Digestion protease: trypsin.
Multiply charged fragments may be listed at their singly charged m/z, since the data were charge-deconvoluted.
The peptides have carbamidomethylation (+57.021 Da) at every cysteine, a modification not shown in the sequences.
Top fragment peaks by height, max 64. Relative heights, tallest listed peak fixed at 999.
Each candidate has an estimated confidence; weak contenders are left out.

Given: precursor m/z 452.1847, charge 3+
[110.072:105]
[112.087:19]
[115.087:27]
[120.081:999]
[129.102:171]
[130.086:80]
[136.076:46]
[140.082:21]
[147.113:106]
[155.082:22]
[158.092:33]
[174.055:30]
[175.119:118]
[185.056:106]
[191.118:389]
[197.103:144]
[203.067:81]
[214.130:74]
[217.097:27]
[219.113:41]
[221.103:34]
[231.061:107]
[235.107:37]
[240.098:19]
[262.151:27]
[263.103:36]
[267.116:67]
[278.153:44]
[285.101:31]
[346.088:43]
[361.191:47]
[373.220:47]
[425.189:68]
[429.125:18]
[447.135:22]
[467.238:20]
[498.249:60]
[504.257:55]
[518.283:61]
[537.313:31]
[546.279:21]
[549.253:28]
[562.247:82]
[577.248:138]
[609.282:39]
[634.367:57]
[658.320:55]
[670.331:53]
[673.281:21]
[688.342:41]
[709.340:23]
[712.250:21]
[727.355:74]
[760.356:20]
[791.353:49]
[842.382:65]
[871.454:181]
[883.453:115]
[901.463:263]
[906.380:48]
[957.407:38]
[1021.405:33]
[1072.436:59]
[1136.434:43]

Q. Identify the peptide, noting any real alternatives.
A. AFDDDTQHM[+15.9949]MK (fairly confident, 95%)

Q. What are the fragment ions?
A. imm H 110.07, imm F 120.08, y1-H2O 129.10, y1-NH3 130.09, y1 147.11, a2 191.12, internal DD-CO 203.07, b2 219.11, internal DD 231.06, internal FD-CO 235.11, internal FD 263.10, y2 278.15, internal HM[+15.9949] 285.10, internal DDD 346.09, y3-CH4SO 361.19, y3 425.19, internal DDDT 447.14, y4-CH4SO 498.25, y4 562.25, y5-NH3 673.28, y6-CH4SO 727.36, y6 791.35, y7-CH4SO 842.38, y7 906.38, y8-CH4SO 957.41, y8 1021.41, y9-CH4SO 1072.44, y9 1136.43